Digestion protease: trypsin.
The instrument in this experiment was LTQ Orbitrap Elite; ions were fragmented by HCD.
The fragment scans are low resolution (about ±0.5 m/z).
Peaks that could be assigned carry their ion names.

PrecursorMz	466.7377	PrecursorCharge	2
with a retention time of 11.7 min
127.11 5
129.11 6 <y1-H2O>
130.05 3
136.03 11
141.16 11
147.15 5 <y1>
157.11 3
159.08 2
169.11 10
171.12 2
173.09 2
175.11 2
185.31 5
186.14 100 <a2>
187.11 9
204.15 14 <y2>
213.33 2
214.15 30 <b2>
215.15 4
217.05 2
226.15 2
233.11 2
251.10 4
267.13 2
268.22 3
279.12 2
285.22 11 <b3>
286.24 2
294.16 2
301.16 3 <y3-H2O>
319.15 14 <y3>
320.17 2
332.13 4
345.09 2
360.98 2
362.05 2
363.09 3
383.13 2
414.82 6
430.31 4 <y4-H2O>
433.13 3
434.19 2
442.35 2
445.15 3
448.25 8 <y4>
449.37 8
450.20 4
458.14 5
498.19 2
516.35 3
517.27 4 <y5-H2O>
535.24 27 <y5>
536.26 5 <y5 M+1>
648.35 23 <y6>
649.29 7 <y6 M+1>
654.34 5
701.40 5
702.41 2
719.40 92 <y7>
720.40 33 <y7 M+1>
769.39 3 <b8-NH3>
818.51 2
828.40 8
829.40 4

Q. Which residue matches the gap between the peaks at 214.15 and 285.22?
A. That is a gap of 71.07, so it matches alanine (A) (residue mass 71.04).

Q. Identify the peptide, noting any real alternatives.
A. {"NVALSEDGK": "confident, 99%"}